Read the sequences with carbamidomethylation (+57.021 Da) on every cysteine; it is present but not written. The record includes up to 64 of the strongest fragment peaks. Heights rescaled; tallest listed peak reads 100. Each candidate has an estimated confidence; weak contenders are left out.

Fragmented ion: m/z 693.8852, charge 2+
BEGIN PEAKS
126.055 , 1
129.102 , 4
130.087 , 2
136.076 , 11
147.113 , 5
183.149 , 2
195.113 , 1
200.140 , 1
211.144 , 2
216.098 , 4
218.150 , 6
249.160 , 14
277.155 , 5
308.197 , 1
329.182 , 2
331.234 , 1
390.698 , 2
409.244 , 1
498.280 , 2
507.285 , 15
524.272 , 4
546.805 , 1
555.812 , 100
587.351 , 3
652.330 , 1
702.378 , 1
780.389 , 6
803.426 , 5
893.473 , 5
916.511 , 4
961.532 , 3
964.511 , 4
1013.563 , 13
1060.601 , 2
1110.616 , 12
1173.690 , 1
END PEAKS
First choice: YLPPLTDQQIAK, 0.99
Chemical formula: C64H103N15O19; Theoretical neutral mass: 1385.7555 Da; Intensity explained: 88%; Organism: Synechocystis sp.; Precursor neutral mass: 1385.756 Da; Order not shown by the fragments: Y1-L2
Fragment ions: 147.113 [y1]; 218.150 [y2]; 331.234 [y3]; 587.351 [y5]; 702.378 [y6]; 803.426 [y7]; 916.511 [y8]; 1013.563 [y9]; 507.285 [y9 2+]; 1110.616 [y10]; 555.812 [y10 2+]; 277.155 [b2]; 129.102 [y1-H2O]; 130.087 [y1-NH3]; 200.140 [y2-H2O]; 498.280 [y9-H2O 2+]; 546.805 [y10-H2O 2+]; 249.160 [a2]; 183.149 [internal-LP-CO]; 195.113 [internal-PP]; 211.144 [internal-LP]; 308.197 [internal-LPP]; 409.244 [internal-PPLT]; 524.272 [internal-PPLTD]; 652.330 [internal-PPLTDQ]; 136.076 [imm Y]

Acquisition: Sample from Synechocystis sp. PCC 6803 substr. GT-I. Sample details: strain: PCC 6803 substrain GT-I; material: cells; medium: BG-11; setting: turbidostat photobioreactor, artificial day-night light regime, 7% CO2. Protein digestion was performed with trypsin. For these measurements the instrument was Q Exactive HF and fragmentation was done by HCD.